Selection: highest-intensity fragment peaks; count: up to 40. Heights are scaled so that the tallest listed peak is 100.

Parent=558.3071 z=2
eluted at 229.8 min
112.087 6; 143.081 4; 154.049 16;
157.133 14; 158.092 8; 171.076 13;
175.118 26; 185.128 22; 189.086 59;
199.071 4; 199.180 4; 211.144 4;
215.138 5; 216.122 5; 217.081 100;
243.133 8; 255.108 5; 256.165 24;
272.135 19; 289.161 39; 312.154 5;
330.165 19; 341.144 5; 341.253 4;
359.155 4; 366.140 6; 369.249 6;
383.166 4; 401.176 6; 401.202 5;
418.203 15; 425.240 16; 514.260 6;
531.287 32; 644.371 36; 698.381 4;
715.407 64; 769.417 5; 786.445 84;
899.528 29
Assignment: SEIAALLENR
P(correct): 99%
Modified residues: none | Monoisotopic mass: 1114.5982 Da | Intensity explained: 88% | Backbone bonds with an ion: 8 of 9 | Precursor neutral mass: 1114.600 Da
Identified fragments: immonium R-NH3 at 112.087, internal AA at 143.081, internal IA-CO at 157.133, y1-NH3 at 158.092, y1 at 175.118, internal IA at 185.128, a2 at 189.086, b2-H2O at 199.071, internal EI-CO at 215.138, b2 at 217.081, internal EI at 243.133, internal IAA at 256.165, y2-NH3 at 272.135, y2 at 289.161, b3-H2O at 312.154, b3 at 330.165, internal IAAL at 369.249, y3-NH3 at 401.176, b4 at 401.202, y3 at 418.203, y4-NH3 at 514.260, y4 at 531.287, y5 at 644.371, y6-NH3 at 698.381, y6 at 715.407, y7-NH3 at 769.417, y7 at 786.445, y8 at 899.528

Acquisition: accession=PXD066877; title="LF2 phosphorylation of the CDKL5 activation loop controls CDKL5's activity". Sample: Chlamydomonas reinhardtii. The sample: method: TMT 6-plex, Q Exactive Plus. The enzyme used for digestion was trypsin. Precursors were fragmented using HCD.